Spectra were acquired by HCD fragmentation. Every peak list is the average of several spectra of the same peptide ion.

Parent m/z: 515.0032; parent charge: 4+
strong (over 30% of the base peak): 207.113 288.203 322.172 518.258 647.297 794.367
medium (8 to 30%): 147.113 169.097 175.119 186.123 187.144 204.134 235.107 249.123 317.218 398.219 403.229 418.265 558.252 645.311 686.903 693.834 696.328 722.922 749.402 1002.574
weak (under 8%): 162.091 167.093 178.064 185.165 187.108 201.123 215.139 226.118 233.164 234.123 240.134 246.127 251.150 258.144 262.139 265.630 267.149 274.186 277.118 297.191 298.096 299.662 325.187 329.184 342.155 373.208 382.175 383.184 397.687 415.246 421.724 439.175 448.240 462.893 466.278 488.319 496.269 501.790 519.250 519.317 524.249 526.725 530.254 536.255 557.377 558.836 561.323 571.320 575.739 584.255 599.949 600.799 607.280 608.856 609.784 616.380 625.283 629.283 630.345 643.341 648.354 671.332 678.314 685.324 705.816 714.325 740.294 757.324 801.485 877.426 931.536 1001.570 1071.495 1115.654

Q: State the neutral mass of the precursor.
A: Neutral mass = 4 × (m/z − 1.00728) = 2055.984 Da.

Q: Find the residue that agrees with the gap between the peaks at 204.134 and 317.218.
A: Observed difference: 113.084. Matching residue: leucine or isoleucine (L/I). Residue mass: 113.084.

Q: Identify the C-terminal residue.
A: Lysine (K)

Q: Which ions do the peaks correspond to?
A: y1 = 147.113; y2 = 204.134; y3 = 317.218; y4 = 418.265; y5 = 519.317; y8 = 877.426; y9++ = 536.255; y10++ = 609.784; y11++ = 645.311; y12++ = 693.834; y12+++ = 462.893; b3 = 398.219; b4 = 558.252; b5 = 671.332; b11++ = 705.816; y2-H2O = 186.123; y2-NH3 = 187.108; y4-NH3++ = 201.123; y6-NH3 = 630.345; y12-NH3++ = 685.324; a2 = 233.164; a4 = 530.254; a5 = 643.341

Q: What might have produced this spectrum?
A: FLHC[Carbamidomethyl]LPAFH[Carbamidomethyl]DDQTTLGK
How sure: 0.95

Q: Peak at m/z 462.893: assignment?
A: The peak at m/z 462.893 is assigned to y12+++, which represents the last 12 residues (PAFHDDQTTLGK), charge 3+.